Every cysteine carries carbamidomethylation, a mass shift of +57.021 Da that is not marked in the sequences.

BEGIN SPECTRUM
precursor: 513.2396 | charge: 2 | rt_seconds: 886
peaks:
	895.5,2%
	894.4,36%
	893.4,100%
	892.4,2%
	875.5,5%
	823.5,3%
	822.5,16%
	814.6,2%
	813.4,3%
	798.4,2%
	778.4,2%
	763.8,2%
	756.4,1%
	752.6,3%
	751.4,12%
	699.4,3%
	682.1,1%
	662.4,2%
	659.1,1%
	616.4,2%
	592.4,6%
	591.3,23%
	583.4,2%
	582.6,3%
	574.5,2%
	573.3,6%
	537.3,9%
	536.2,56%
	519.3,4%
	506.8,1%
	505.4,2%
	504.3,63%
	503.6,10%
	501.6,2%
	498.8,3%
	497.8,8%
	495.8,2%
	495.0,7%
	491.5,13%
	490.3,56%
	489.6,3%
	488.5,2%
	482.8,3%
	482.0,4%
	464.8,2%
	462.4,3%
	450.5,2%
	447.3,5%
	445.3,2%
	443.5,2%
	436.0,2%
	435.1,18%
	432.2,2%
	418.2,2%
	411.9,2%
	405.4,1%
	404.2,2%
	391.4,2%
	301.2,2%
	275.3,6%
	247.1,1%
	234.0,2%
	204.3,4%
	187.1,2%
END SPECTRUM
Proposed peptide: (ac)-MTCRLM(ox)R
Confidence in the match: 35%
Measured neutral mass: 1024.465 Da
Peak assignments: 275.3 is b2 | 435.1 is b3 or y3 | 504.3 is parent-H2O^2 | 591.3 is b4 or y4 | 751.4 is y5 | 752.6 is y5 13C

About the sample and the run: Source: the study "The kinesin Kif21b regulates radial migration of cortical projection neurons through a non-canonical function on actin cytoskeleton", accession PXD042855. Taxonomy: Mus musculus. The sample: material: brain cortex; time: embryonic day 18. The proteins were cleaved with trypsin. MS/MS on Orbitrap Exploris 480, fragmentation by CID. Expect fragment mass errors of up to 0.5 m/z.